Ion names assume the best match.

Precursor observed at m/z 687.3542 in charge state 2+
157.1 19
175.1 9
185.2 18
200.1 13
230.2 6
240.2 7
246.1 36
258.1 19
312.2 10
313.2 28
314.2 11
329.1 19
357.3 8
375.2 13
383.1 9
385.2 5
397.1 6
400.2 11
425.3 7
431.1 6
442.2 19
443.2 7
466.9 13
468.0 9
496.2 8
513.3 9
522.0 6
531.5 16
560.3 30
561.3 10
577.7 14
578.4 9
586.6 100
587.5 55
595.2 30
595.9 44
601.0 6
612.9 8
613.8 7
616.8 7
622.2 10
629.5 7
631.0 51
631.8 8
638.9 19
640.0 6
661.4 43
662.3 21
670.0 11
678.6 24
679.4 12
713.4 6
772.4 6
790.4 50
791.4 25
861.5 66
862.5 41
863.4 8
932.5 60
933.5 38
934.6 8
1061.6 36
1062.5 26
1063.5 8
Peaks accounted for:
175.1	y1 +R
246.1	y2 +A
375.2	y3 +E
560.3	y5 +GK
661.4	y6 +T
790.4	y7 +E
861.5	y8 +A
932.5	y9 +A
466.9	y9++
1061.6	y10 +E
531.5	y10++
595.2	y11++ +Q
631.0	y12++ +A
185.2	b2 +LA
313.2	b3 +Q
442.2	b4 +E
513.3	b5 +A
713.4	b7 +AE
357.3	y3-H2O
772.4	y7-H2O
425.3	b4-NH3
496.2	b5-NH3
157.1	y1-H2O or a2
678.6	prec-H2O++
443.2	b4 iso1
561.3	y5 iso1
662.3	y6 iso1
791.4	y7 iso1
862.5	y8 iso1
933.5	y9 iso1
1062.5	y10 iso1
Interpretation: LAQEAAETGKEAR
Match confidence: secure
Lower-ranked matches: nothing close
Chemical formula: C56H96N18O22
Calculated monoisotopic mass: 1372.6947 Da
Precursor error: -0.6 ppm
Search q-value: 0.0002
Neutral mass: 1372.694 Da
Order not shown by the fragments: G9-K10

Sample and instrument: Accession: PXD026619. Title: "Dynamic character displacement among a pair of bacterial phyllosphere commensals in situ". Species in the dataset: Rhizobium sp. Leaf68 and Sphingomonas sp. Leaf257. Proteins were proteolysed with trypsin. These are HCD spectra acquired on Orbitrap Fusion. Fragment tolerance: 0.5 m/z.